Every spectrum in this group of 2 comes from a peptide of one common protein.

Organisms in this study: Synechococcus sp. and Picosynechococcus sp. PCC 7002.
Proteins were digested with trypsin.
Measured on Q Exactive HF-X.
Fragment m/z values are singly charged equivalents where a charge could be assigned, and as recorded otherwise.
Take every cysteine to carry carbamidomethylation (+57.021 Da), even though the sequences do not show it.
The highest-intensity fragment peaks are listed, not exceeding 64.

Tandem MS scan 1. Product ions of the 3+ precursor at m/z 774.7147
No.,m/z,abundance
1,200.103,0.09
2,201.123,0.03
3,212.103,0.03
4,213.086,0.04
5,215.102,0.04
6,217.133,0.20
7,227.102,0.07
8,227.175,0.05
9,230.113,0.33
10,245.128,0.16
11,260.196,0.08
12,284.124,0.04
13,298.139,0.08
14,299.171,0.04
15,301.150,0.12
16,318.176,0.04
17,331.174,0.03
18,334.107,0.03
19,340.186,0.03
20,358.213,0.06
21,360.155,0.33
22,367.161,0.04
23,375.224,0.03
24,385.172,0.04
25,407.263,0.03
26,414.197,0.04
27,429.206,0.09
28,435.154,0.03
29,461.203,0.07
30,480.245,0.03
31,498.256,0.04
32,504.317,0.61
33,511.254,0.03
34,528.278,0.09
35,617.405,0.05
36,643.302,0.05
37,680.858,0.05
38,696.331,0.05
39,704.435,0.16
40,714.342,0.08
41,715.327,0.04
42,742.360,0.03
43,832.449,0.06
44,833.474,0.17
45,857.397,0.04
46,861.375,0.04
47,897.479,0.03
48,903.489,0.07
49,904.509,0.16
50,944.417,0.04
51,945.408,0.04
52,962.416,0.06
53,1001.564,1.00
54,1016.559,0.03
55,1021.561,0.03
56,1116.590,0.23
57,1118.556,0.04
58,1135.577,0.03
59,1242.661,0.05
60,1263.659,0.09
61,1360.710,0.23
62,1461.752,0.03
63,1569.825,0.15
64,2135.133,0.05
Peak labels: 1001.564 is y(9), 504.317 is y(4), 360.155 is int PFD, 230.113 is b(2), 1116.590 is y(10), 1360.710 is y(12), 217.133 is int PF-CO, 833.474 is y(7), 904.509 is y(8), 704.435 is y(6), 245.128 is int PF, 301.150 is b(3), 429.206 is b(4), 528.278 is b(5), 1263.659 is y(11), 200.103 is int QA, 714.342 is b(7), 298.139 is int PAE, 260.196 is y(2), 461.203 is int TPFD, 358.213 is int LPF, 962.416 is b(9), 680.858 is y(12)++, 643.302 is b(6), 617.405 is y(5), 696.331 is b(7)-H2O, 385.172 is int PAES, 861.375 is b(8), 299.171 is int AQV, 498.256 is int PAESL, 944.417 is b(9)-H2O, 213.086 is b(2)-NH3, 284.124 is b(3)-NH3, 215.102 is int VD, 414.197 is int AQVD, 201.123 is int SL, 334.107 is int DAM[Oxidation], 212.103 is b(2)-H2O, 1461.752 is y(13), 435.154 is int DAM[Oxidation]T, 407.263 is y(3), 511.254 is b(5)-NH3
Peptide call: TQAQVDAM[Oxidation]TPFDPAESLPFIK, confident

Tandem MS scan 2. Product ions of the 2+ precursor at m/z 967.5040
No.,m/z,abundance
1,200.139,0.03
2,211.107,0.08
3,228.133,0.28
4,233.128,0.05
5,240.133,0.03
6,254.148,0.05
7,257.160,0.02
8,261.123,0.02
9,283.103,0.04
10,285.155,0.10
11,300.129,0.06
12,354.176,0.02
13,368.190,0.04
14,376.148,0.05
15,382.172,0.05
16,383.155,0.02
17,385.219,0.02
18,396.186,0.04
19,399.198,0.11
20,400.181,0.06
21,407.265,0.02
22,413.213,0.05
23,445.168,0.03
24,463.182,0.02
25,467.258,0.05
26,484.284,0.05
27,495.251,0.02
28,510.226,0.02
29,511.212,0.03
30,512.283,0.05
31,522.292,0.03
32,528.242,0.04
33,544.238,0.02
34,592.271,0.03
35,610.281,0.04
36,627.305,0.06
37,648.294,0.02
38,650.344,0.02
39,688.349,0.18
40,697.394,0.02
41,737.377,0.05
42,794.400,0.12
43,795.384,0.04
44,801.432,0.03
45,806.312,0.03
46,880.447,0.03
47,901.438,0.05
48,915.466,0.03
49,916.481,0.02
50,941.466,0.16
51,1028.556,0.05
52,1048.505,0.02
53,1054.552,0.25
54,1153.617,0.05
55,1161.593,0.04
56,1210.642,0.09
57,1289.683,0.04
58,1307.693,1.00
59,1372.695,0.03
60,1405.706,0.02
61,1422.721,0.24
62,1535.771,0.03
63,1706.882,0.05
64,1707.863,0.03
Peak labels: 1307.693 is y(12), 228.133 is b(2), 1054.552 is y(9), 1422.721 is y(13), 941.466 is y(8), 794.400 is y(7), 399.198 is b(4), 285.155 is b(3), 1210.642 is y(11), 211.107 is b(2)-NH3, 627.305 is b(6), 400.181 is int GNID, 300.129 is int QGN, 512.283 is b(5), 484.284 is a(5), 1706.882 is y(16), 1153.617 is y(10), 382.172 is b(4)-NH3, 254.148 is int PGV, 737.377 is y(6), 413.213 is int QGNI, 1289.683 is y(12)-H2O, 610.281 is b(6)-NH3, 200.139 is a(2), 880.447 is b(9), 522.292 is y(4), 407.265 is y(3), 495.251 is b(5)-NH3, 257.160 is a(3), 650.344 is y(5), 1405.706 is y(13)-NH3
Peptide call: VQGNIDPGVLFGSQDFIK, confident

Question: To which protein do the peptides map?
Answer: Uroporphyrinogen decarboxylase (hemE, B1XIF6, Picosynechococcus sp.).

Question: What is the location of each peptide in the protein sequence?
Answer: TQAQVDAMTPFDPAESLPFIK (106-126), VQGNIDPGVLFGSQDFIK (287-304).

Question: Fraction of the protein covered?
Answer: 11% (39 of 350 residues).